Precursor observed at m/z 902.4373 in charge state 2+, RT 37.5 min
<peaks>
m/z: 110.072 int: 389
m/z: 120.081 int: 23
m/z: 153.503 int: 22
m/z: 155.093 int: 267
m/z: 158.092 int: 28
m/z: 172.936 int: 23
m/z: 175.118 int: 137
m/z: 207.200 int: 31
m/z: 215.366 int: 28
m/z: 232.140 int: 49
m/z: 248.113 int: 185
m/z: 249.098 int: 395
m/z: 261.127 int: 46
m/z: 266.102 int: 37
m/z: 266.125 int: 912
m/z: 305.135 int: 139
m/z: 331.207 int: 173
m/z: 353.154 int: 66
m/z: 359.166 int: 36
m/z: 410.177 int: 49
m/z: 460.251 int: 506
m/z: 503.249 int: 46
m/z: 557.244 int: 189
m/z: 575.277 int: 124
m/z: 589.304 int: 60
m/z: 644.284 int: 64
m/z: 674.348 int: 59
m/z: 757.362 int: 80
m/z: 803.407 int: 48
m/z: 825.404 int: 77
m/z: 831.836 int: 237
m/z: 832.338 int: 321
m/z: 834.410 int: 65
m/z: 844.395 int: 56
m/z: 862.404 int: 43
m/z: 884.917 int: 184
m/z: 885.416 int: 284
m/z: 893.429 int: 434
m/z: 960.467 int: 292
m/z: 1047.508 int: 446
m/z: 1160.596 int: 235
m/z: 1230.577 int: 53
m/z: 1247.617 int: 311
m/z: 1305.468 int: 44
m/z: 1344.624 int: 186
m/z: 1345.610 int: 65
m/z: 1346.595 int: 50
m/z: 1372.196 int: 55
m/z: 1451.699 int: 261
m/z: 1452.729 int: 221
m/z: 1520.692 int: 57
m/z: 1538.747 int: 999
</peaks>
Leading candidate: HQSGFSLSGTQVDEGVR [almost certain, 99%]
Molecular formula: C75H118N24O28 | Calculated monoisotopic mass: 1802.8547 Da | Share of listed intensity explained: 73% | Bonds covered: 12 of 16 | Taxon: Homo sapiens | Measured neutral mass: 1802.860 Da | Stretches of unproven order: H1-Q2, G9-Q11, G15-V16
Assignments:
<peaks>
m/z: 110.072 int: 389 ann: imm H
m/z: 120.081 int: 23 ann: imm F
m/z: 153.503 int: 22 ann: unassigned
m/z: 155.093 int: 267 ann: unassigned
m/z: 158.092 int: 28 ann: y(1)-NH3
m/z: 172.936 int: 23 ann: unassigned
m/z: 175.118 int: 137 ann: y(1)
m/z: 207.200 int: 31 ann: unassigned
m/z: 215.366 int: 28 ann: unassigned
m/z: 232.140 int: 49 ann: unassigned
m/z: 248.113 int: 185 ann: b(2)-H2O
m/z: 249.098 int: 395 ann: b(2)-NH3
m/z: 261.127 int: 46 ann: unassigned
m/z: 266.102 int: 37 ann: unassigned
m/z: 266.125 int: 912 ann: b(2)
m/z: 305.135 int: 139 ann: unassigned
m/z: 331.207 int: 173 ann: y(3)
m/z: 353.154 int: 66 ann: b(3)
m/z: 359.166 int: 36 ann: unassigned
m/z: 410.177 int: 49 ann: b(4)
m/z: 460.251 int: 506 ann: y(4)
m/z: 503.249 int: 46 ann: unassigned
m/z: 557.244 int: 189 ann: b(5)
m/z: 575.277 int: 124 ann: y(5)
m/z: 589.304 int: 60 ann: unassigned
m/z: 644.284 int: 64 ann: b(6)
m/z: 674.348 int: 59 ann: y(6)
m/z: 757.362 int: 80 ann: b(7)
m/z: 803.407 int: 48 ann: unassigned
m/z: 825.404 int: 77 ann: y(16)-NH3²⁺
m/z: 831.836 int: 237 ann: unassigned
m/z: 832.338 int: 321 ann: unassigned
m/z: 834.410 int: 65 ann: unassigned
m/z: 844.395 int: 56 ann: b(8)
m/z: 862.404 int: 43 ann: unassigned
m/z: 884.917 int: 184 ann: unassigned
m/z: 885.416 int: 284 ann: unassigned
m/z: 893.429 int: 434 ann: precursor-H2O²⁺
m/z: 960.467 int: 292 ann: y(9)
m/z: 1047.508 int: 446 ann: y(10)
m/z: 1160.596 int: 235 ann: y(11)
m/z: 1230.577 int: 53 ann: y(12)-NH3
m/z: 1247.617 int: 311 ann: y(12)
m/z: 1305.468 int: 44 ann: unassigned
m/z: 1344.624 int: 186 ann: b(13)
m/z: 1345.610 int: 65 ann: unassigned
m/z: 1346.595 int: 50 ann: unassigned
m/z: 1372.196 int: 55 ann: unassigned
m/z: 1451.699 int: 261 ann: y(14)
m/z: 1452.729 int: 221 ann: unassigned
m/z: 1520.692 int: 57 ann: unassigned
m/z: 1538.747 int: 999 ann: y(15)
</peaks>

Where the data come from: The sample originates from Homo sapiens. Ion dissociation was performed by HCD.